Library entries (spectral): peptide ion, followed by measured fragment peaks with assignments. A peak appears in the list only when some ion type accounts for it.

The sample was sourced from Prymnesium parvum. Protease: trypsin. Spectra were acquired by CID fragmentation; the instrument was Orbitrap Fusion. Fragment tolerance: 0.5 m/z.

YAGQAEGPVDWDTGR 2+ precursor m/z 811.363
1289.5:15 = b12
1202.6:42 = y11
1174.5:8 = b11
1131.5:50 = y10
1002.5:100 = y9
945.5:36 = y8
873.4:16 = b9
802.3:49 = prec-H2O²⁺
749.3:30 = y6
694.3:16 = y13²⁺
677.4:11 = b7
634.3:27 = y5
620.1:35 = b6
602.2:13 = b6-H2O
491.3:10 = b5
474.4:7 = b5-NH3
448.3:18 = y4
420.2:13 = b4
333.2:10 = y3
235.2:8 = b2
Est. probability: 99%

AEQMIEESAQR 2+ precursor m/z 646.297
1117.4:6 = b10
1091.5:7 = y9
989.3:5 = b9
964.7:17 = y8 13C
963.5:30 = y8
918.3:13 = b8
833.5:12 = y7 13C
832.5:59 = y7
831.3:26 = b7
814.4:9 = y7-H2O or b7-NH3
720.3:26 = y6 13C
719.3:100 = y6
703.2:10 = b6 13C
702.3:39 = b6
685.2:5 = b6-NH3
637.3:41 = prec-H2O²⁺
591.2:11 = y5 13C
590.3:37 = y5
574.1:20 = b5 13C
573.3:96 = b5
555.3:7 = b5-H2O
546.6:17 = y9²⁺
545.3:5 = a5
537.3:9 = y9-H2O²⁺
462.1:12 = y4 13C
461.3:77 = y4
460.2:22 = b4
443.2:6 = b4-NH3
374.3:34 = y3
356.1:6 = y3-H2O
329.2:15 = b3
303.3:25 = y2
Est. probability: 99%